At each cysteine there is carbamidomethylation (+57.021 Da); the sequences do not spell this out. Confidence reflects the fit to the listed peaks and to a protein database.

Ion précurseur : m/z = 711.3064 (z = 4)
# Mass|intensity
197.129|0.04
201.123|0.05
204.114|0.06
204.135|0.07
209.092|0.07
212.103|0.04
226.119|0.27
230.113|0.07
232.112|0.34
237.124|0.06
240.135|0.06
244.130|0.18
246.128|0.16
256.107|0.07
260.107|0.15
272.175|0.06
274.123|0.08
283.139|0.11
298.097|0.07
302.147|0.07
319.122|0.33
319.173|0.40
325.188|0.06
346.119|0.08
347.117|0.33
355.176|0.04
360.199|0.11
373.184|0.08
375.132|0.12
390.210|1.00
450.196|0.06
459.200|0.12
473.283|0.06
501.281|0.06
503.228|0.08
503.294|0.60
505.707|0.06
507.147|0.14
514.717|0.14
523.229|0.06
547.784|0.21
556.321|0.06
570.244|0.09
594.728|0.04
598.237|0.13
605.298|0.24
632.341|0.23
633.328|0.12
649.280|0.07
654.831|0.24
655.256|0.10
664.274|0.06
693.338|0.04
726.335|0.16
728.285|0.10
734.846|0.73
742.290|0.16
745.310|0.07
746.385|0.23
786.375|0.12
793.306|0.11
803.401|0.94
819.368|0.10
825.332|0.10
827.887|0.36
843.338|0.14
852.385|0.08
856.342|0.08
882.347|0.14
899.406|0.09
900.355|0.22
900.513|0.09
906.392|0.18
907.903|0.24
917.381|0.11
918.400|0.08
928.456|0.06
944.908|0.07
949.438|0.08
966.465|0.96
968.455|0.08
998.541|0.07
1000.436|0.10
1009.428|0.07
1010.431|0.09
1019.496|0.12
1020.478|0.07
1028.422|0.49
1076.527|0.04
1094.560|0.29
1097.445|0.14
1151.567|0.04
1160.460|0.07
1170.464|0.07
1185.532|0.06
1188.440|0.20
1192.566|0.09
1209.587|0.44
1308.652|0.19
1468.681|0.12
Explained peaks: 319.173 [y3+ +GSR] | 390.210 [y4+ +A] | 503.294 [y5+ +L] | 632.341 [y6+ +E] | 746.385 [y7+ +N] | 803.401 [y8+ +G] | 966.465 [y9+ +Y] | 1094.560 [y10+ +K] | 547.784 [y10++] | 1209.587 [y11+ +D] | 605.298 [y11++] | 1308.652 [y12+ +V] | 654.831 [y12++] | 1468.681 [y13+ +C] | 734.846 [y13++] | 827.887 [y14++ +W] | 907.903 [y15++ +C] | 1000.436 [y17++ +GQ] | 598.237 [b5+] | 655.256 [b6+ +G] | 742.290 [b7+ +S] | 843.338 [b8+ +T] | 900.355 [b9+ +G] | 1028.422 [b10+ +Q] | 514.717 [b10++] | 1188.440 [b11+ +C] | 594.728 [b11++] | 1170.464 [b20++] | 302.147 [y3-NH3+] | 373.184 [y4-NH3+] | 786.375 [y8-NH3+] | 949.438 [y9-NH3+] | 1192.566 [y11-NH3+] | 726.335 [y13-NH3++] | 819.368 [y14-NH3++] | 283.139 [b3-H2O+] | 825.332 [b8-H2O+] | 882.347 [b9-H2O+] | 505.707 [b10-H2O++] | 1097.445 [b19-NH3++] | 570.244 [a5+] | 1160.460 [a11+] | 212.103 [internal TQ-H2O] | 230.113 [internal TQ] | 232.112 [internal CV-CO] | 244.130 [internal DK] | 260.107 [internal CV] | 298.097 [internal CH] | 319.122 [internal CW-CO] | 346.119 [internal GQC] | 347.117 [internal CW] | 375.132 [internal CVD] | 503.228 [internal CVDK] | 507.147 [internal CWC]
Call: ATQCHGSTGQCWCVDKYGNELAGSR
Reliability: 0.99
Modified residues: only the fixed ones
Chemical formula: C115H176N38O41S3
Precursor error: -1.8 ppm
Explained intensity: 77%
Cleavages seen: 18 of 24
Species: Homo sapiens

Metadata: The sample originates from Homo sapiens. Digestion was done with trypsin. Frag. method: HCD.